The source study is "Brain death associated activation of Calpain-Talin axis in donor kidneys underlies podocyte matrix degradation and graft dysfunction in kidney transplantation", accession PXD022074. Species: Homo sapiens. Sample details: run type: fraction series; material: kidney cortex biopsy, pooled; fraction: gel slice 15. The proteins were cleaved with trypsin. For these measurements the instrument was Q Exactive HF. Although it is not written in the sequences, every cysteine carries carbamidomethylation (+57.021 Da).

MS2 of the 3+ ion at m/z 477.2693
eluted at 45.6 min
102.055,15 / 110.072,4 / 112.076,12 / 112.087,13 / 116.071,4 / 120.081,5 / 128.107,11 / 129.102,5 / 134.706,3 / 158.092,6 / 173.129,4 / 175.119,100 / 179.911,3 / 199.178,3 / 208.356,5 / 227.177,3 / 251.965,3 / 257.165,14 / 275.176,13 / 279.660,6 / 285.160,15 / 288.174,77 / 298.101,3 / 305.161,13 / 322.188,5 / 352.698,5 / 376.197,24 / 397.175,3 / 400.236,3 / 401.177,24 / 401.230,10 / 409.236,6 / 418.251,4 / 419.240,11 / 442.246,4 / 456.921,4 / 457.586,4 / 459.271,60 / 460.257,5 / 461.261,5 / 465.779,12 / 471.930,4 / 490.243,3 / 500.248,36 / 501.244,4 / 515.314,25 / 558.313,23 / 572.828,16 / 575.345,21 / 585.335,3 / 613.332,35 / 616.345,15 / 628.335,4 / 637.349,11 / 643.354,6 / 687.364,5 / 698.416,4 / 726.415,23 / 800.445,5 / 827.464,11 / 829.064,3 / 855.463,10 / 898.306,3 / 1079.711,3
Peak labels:
- y1 +R, 175.119
- y4 +PFR, 575.345
- y4^2, 288.174
- y5^2 +E, 352.698
- y6^2 +L, 409.236
- y7^2 +L, 465.779
- y8^2 +V, 515.314
- y9^2 +D, 572.828
- y10^2 +S, 616.345
- b3 +[Acetyl]-RSD, 401.177
- b4 +V, 500.248
- b5 +L, 613.332
- b6 +L, 726.415
- b7 +E, 855.463
- b10^2 +PFR, 628.335
- y1-NH3, 158.092
- y3-NH3, 461.261
- y4-NH3, 558.313
- y4-NH3^2, 279.660
- y5-NH3, 687.364
- y6-NH3, 800.445
- y6-H2O^2, 400.236
- a5, 585.335
- a6, 698.416
- a7, 827.464
- LL internal, 227.177
- PFR internal, 401.230
- imm E, 102.055
- imm R-NH3, 112.087
- imm F, 120.081
Peptide: [Acetyl]-RSDVLLEPFRR (70%)
Precursor neutral mass: 1428.786 Da